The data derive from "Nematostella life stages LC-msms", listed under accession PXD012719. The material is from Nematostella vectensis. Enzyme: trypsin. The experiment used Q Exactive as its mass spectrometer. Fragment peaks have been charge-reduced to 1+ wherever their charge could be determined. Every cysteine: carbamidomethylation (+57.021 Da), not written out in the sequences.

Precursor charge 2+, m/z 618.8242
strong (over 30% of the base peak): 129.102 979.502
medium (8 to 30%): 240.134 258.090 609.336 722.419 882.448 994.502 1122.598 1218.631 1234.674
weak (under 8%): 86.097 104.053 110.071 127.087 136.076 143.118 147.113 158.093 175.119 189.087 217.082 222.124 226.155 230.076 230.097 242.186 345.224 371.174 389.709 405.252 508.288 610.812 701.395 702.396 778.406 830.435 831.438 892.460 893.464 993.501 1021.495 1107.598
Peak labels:
* 175.12 = y1 +R
* 345.22 = y3 +GL
* 508.29 = y4 +Y
* 609.34 = y5 +T
* 722.42 = y6 +I
* 882.45 = y7 +C
* 979.50 = y8 +P
* 1107.60 = y9 +K
* 158.09 = y1-NH3
* 240.13 = b2-H2O
* 226.16 = internal KP
* 230.10 = internal PC-CO
* 258.09 = internal PC
* 371.17 = internal PCI
* 86.10 = Imm-L/I
* 136.08 = Imm-Y
Hits:
1. EKPCITYGLR 99%
Modified residues: only the fixed ones; Matched intensity: 53%; From protein: Peptidase M20 dimerisation domain-containing protein (NEMVEDRAFT_v1g183701, A7RZC0); Location: 204-213; Organism: Nematostella vectensis; Neutral mass: 1235.634 Da